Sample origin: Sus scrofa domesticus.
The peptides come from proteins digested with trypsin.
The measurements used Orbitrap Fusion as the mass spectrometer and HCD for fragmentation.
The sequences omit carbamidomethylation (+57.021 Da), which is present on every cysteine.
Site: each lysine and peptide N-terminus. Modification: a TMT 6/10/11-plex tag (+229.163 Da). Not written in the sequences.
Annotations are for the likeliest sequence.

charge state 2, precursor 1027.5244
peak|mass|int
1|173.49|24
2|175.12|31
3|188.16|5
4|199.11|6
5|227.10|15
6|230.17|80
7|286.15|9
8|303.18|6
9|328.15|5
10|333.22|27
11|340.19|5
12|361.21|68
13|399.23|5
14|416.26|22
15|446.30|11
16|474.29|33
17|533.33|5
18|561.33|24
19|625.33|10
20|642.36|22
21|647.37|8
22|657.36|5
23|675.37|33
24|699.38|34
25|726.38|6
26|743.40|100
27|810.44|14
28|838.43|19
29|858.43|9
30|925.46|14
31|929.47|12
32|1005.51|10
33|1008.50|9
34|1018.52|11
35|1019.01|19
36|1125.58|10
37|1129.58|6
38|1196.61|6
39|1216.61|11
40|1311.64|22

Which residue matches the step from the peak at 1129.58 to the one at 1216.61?
Gap 87.03: serine (S), residue mass 87.03.

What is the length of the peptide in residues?
The peptide has 16 residues.

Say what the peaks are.
175.12 [y1+ +R], 303.18 [y2+ +Q], 416.26 [y3+ +I], 642.36 [y5+ +PE], 743.40 [y6+ +T], 858.43 [y7+ +D], 929.47 [y8+ +A], 1129.58 [y10+ +TV], 1216.61 [y11+ +S], 361.21 [b1+ +M], 474.29 [b2+ +L], 561.33 [b3+ +S], 675.37 [b4+ +N], 838.43 [b5+ +Y], 925.46 [b6+ +S], 1125.58 [b8+ +TV], 1196.61 [b9+ +A], 1311.64 [b10+ +D], 286.15 [y2-NH3+], 399.23 [y3-NH3+], 625.33 [y5-NH3+], 726.38 [y6-NH3+], 657.36 [b4-H2O+], 1008.50 [b7-H2O+], 333.22 [a1+], 446.30 [a2+], 533.33 [a3+], 647.37 [a4+], 810.44 [a5+], 1018.52 [precursor-H2O++], 1019.01 [precursor-NH3++], 199.11 [internal TP], 227.10 [internal PE], 328.15 [internal TPE], 340.19 [internal PEI], 230.17 [intact tag]

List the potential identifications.
MLSNYSTVADTPEIQR [confident, 99%]

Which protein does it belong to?
Nebulette (NEBL, A0A8D1UAW1), residues 566 to 581; number of other genes with the same peptide: 18.

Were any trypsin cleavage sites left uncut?
No, none.

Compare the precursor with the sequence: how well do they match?
Calculation gives m/z 1027.5249, hence an error of -0.5 ppm.